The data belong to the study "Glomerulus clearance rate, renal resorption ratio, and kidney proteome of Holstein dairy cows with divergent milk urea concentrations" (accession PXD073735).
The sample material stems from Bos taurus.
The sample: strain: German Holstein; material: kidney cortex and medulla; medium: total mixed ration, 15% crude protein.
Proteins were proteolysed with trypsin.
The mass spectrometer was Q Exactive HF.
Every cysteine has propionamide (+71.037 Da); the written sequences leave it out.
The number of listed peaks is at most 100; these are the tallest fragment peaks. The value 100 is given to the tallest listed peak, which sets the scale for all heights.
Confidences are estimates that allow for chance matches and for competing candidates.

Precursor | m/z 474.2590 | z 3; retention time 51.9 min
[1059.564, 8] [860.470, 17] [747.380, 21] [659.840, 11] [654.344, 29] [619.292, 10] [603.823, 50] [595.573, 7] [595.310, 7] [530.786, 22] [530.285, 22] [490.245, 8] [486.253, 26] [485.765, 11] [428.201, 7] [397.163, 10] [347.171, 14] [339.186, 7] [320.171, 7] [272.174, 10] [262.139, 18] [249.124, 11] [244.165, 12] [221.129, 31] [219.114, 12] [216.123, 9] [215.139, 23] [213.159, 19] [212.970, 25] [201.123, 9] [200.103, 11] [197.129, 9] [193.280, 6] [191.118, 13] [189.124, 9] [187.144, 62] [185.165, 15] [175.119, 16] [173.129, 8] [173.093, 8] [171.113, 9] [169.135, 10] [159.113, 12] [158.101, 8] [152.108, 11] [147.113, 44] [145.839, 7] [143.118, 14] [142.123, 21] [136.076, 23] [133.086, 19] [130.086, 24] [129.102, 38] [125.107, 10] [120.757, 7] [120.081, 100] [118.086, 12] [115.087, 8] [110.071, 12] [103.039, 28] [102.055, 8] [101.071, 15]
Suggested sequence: LTFAQLKEEVDK
How sure: 99%
Monoisotopic mass: 1419.7609 Da | Bond coverage: 10 of 11 | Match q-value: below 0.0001 | Protein: Medium-chain acyl-CoA ligase ACSF2, mitochondrial (ACSF2, Q17QJ1) | Position in protein: 100-111 | Observed mass: 1419.755 Da | Stretches of unproven order: A4-Q5
Identified fragments:
ion	m/z
immonium Q	101.071
immonium E	102.055
immonium F	120.081
y1-H2O+	129.102
y1-NH3+	130.086
y1+	147.113
a2+	187.144
internal FA-CO	191.118
b2-H2O+	197.129
internal AQ	200.103
b2+	215.139
internal FA	219.114
internal TF-CO	221.129
internal TF	249.124
y2+	262.139
internal FAQ	347.171
y8-H2O++	485.765
y8-NH3++	486.253
y4+	490.245
y9++	530.285
b9++	530.786
y10-NH3++	595.310
y10++	603.823
y5+	619.292
y11++	654.344
y6+	747.380
y7+	860.470
y9+	1059.564